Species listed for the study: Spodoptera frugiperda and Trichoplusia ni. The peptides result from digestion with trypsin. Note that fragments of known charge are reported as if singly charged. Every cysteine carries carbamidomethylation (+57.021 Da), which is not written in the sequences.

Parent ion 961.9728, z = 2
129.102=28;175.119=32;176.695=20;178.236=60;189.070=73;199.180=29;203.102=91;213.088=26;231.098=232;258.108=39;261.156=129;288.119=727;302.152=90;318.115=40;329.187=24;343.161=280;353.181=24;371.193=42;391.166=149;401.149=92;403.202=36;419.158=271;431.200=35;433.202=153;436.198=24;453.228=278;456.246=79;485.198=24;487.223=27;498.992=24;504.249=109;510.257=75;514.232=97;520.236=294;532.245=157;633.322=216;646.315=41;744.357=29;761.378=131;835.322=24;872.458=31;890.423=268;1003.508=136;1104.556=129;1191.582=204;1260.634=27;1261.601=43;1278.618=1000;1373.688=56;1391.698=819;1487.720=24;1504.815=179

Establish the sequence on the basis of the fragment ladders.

With m/z 961.9728 and charge 2+, the precursor has a neutral mass of 1921.931 Da.

Reading from the C-terminal end, the y series starts at water plus a proton (19.018):
y2 261.156: +242.138 = tentatively E + L/I, or K + N, order unknown
y4 433.202: +172.046 = tentatively D + G, order unknown
y5 520.236: +87.034 = S
y6 633.322: +113.086 = L/I
y7 761.378: +128.056 = Q
y8 890.423: +129.045 = E
y9 1003.508: +113.085 = L/I
y10 1104.556: +101.048 = T
y11 1191.582: +87.026 = S
y12 1278.618: +87.036 = S
y13 1391.698: +113.080 = L/I
Interval from the last y ion to the full peptide (MH+): 531.24 = an open gap

Here is the b series, read from the N-terminus and starting from a proton (1.007):
b2 231.098: +230.091 = tentatively E + T, or M + V, order unknown
b3 288.119: +57.021 = G
b4 419.158: +131.039 = M
b5 532.245: +113.087 = L/I

Partial sequence: <gap 230.091>GMLLSSTLEQLS<gap 172.046><gap 242.138>. Any L could be I.

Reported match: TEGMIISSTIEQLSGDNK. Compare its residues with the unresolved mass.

Gap 230.091 -> TE (230.090)
Gap 172.046 -> GD (172.048)
Gap 242.138 -> NK (242.138)
Calculated mass 1921.930 Da; observed 1921.931 Da.

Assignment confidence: 99%
Explained peaks: 129.102 is y1-H2O | 189.070 is int GM | 203.102 is a2 | 213.088 is b2-H2O | 231.098 is b2 | 258.108 is int EQ | 261.156 is y2 | 288.119 is b3 | 302.152 is int GMI | 318.115 is int EGM | 353.181 is int IEQ-H2O | 371.193 is int IEQ | 391.166 is a4 | 401.149 is b4-H2O | 419.158 is b4 | 431.200 is int EGMI | 433.202 is y4 | 504.249 is a5 | 514.232 is b5-H2O | 520.236 is y5 | 532.245 is b5 | 633.322 is y6 | 744.357 is y7-NH3 | 761.378 is y7 | 890.423 is y8 | 1003.508 is y9 | 1104.556 is y10 | 1191.582 is y11 | 1261.601 is y12-NH3 | 1278.618 is y12 | 1373.688 is y13-H2O | 1391.698 is y13